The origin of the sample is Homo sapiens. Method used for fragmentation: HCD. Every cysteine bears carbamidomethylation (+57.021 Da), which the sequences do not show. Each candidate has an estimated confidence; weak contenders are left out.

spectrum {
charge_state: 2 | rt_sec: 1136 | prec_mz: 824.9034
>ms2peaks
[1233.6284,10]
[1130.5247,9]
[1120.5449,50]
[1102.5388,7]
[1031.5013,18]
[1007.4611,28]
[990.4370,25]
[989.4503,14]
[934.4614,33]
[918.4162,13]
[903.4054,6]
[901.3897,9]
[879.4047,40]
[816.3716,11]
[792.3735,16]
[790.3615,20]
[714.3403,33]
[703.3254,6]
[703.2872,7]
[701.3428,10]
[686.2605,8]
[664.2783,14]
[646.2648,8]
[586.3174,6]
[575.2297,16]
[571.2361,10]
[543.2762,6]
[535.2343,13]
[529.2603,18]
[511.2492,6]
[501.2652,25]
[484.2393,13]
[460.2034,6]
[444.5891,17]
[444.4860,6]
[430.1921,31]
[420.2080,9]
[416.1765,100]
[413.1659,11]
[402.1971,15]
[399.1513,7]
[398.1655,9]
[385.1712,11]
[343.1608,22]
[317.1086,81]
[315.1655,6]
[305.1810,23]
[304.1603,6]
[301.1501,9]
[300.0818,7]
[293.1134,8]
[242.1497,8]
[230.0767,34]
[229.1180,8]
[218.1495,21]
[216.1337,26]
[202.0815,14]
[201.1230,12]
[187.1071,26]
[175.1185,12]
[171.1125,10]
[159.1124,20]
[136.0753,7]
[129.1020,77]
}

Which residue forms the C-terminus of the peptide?
Alanine (A)

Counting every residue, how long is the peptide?
15 residues in total.

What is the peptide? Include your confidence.
VSNDIIQSKEDDSKA
Match confidence: 0.99

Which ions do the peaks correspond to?
159.1124 (a(2)); 187.1071 (b(2)); 201.1230 (y(2)-NH3); 202.0815 (internal SN); 216.1337 (internal SK); 218.1495 (y(2)); 229.1180 (internal DI); 230.0767 (internal ND); 242.1497 (internal IQ); 301.1501 (b(3)); 305.1810 (y(3)); 317.1086 (internal SND); 343.1608 (internal NDI); 398.1655 (b(4)-H2O); 399.1513 (b(4)-NH3); 402.1971 (y(4)-H2O); 416.1765 (b(4)); 420.2080 (y(4)); 430.1921 (internal SNDI); 460.2034 (internal SKED); 501.2652 (a(5)); 511.2492 (b(5)-H2O); 529.2603 (b(5)); 535.2343 (y(5)); 646.2648 (y(6)-H2O); 664.2783 (y(6)); 792.3735 (y(7)); 879.4047 (y(8)); 989.4503 (y(9)-H2O); 990.4370 (y(9)-NH3); 1007.4611 (y(9)); 1102.5388 (y(10)-H2O); 1120.5449 (y(10)); 1233.6284 (y(11))

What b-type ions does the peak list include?
b2, b3, b4 and b5.

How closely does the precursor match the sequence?
Calculation gives m/z 824.9049, hence an error of -1.8 ppm.

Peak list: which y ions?
y2, y3, y4, y5, y6, y7, y8, y9, y10 and y11.